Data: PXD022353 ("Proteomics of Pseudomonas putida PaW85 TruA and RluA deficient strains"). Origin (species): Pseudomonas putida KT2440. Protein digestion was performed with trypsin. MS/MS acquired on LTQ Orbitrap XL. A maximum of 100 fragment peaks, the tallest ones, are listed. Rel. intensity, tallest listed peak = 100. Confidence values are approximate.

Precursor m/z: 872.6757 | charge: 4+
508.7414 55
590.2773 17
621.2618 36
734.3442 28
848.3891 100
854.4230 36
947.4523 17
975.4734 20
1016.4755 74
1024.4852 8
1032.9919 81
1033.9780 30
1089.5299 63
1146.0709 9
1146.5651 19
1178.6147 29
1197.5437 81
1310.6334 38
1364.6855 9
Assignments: 1178.61 = y10, 1364.69 = y11 +W, 854.42 = y15++, 975.47 = y17++ +NQ, 1032.99 = y18++ +D, 1089.53 = y19++ +I, 1146.07 = y20++ +L, 621.26 = b5, 734.34 = b6 +L, 848.39 = b7 +N, 947.45 = b8 +V, 1197.54 = b10 +SY, 1310.63 = b11 +L, 1024.49 = y18-NH3++, 1016.48 = b9-H2O, 508.74 = b9-H2O++, 590.28 = b10-H2O++, 1146.57 = y20++ iso1
Potential peptides:
1) RGEYDLNVSYLIDNQSGQAWNGNMFAQLKR, fairly confident
Mods: none
Formula: C152H231N45O48S
Theoretical neutral mass: 3486.6739 Da
Precursor error: -0.1 ppm
Matched intensity: 96%
Bonds covered: 11 of 29
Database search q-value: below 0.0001
From protein: Membrane protein insertase YidC (yidC, P0A140)
Residues: 190-219
Taxon: Pseudomonas putida
Neutral mass: 3486.674 Da